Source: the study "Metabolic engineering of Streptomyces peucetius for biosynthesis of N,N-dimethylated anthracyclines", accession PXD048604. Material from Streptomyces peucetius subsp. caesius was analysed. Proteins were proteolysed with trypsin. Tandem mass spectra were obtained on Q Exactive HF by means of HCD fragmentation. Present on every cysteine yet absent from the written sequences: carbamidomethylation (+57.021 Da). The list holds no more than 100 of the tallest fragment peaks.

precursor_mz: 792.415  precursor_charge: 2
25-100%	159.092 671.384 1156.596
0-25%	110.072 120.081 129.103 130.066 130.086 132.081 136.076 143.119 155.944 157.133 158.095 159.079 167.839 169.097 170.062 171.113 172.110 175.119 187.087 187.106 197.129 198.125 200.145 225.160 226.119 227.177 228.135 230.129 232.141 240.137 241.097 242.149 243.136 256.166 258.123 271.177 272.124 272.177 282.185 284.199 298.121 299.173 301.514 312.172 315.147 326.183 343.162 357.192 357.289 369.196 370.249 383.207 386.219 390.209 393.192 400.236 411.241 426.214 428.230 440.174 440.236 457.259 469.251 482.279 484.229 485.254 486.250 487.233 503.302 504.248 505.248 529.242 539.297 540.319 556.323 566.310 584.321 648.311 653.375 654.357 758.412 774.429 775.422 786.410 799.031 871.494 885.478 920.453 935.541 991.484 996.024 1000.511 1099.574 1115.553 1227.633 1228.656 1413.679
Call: GLWAGVDVDPAIGTGR
Reliability: high, 99%
PTMs: none
Formula: C70H110N20O22
Share of listed intensity explained: 71%
Bond coverage: 11 of 15
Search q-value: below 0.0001
Measured neutral mass: 1582.815 Da
Peak assignments:
m/z 143.119: a2
m/z 158.095: y1-NH3
m/z 159.092: Imm-W
m/z 169.097: internal PA
m/z 171.113: b2
m/z 175.119: y1
m/z 228.135: internal AGV
m/z 230.129: internal WA-CO
m/z 232.141: y2
m/z 242.149: internal AIG
m/z 258.123: internal WA
m/z 272.124: internal GVD
m/z 315.147: internal WAG
m/z 343.162: internal AGVD
m/z 357.192: b3
m/z 390.209: y4
m/z 400.236: a4
m/z 428.230: b4
m/z 457.259: a5
m/z 485.254: b5
m/z 556.323: y6-H2O
m/z 566.310: b6-H2O
m/z 584.321: b6
m/z 653.375: y7-H2O
m/z 654.357: y7-NH3
m/z 671.384: y7
m/z 786.410: y8
m/z 885.478: y9
m/z 1000.511: y10
m/z 1099.574: y11
m/z 1156.596: y12
m/z 1227.633: y13